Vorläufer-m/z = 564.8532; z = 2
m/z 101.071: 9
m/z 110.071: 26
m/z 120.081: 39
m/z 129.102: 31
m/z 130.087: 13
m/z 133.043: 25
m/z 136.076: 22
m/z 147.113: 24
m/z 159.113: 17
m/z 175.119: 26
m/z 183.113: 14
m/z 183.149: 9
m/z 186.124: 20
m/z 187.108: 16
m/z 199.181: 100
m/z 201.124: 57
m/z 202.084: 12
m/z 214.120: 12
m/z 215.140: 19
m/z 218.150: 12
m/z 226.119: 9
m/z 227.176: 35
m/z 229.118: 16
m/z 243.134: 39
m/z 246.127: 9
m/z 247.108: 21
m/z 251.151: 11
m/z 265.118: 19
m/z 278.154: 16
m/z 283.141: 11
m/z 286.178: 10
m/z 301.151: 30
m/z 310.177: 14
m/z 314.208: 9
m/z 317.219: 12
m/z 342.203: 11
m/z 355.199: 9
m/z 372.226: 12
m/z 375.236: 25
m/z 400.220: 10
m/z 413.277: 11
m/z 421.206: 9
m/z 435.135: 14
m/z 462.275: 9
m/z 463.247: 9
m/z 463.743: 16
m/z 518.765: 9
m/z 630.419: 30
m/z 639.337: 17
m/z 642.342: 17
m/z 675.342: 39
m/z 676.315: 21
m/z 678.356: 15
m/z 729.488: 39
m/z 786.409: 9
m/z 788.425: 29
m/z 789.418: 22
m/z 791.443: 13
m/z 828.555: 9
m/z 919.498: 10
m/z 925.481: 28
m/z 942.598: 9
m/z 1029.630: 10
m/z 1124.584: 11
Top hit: VSNVVSILVAK (prob. 0.99)
Molecular formula: C51H93N13O15
Precursor error: +0.4 ppm
Share of listed intensity explained: 30%
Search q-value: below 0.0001
Observed mass: 1127.692 Da
What each peak is: 147.113: y1 | 218.150: y2 | 317.219: y3 | 630.419: y6 | 729.488: y7 | 828.555: y8 | 942.598: y9 | 1029.630: y10 | 187.108: b2 | 301.151: b3 | 400.220: b4 | 129.102: y1-H2O | 130.087: y1-NH3 | 201.124: y2-NH3 | 413.277: y4-NH3 | 283.141: b3-H2O | 159.113: a2 | 372.226: a4 | 286.178: internal VVS | 314.208: internal SIL
Likely co-fragmented peptide: LILEVAQHLGENTVR [z=3] - 175.119: y1 | 227.176: b2 | 375.236: y3 | 675.342: y6 | 788.425: y7 | 925.481: y8 | 1124.584: y10

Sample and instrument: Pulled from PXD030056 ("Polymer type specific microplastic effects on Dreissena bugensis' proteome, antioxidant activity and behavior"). Sample source (organism): Dreissena rostriformis bugensis. Sample details: material: digestive gland. Proteins were proteolysed with trypsin. The mass spectrometer was Q Exactive HF-X.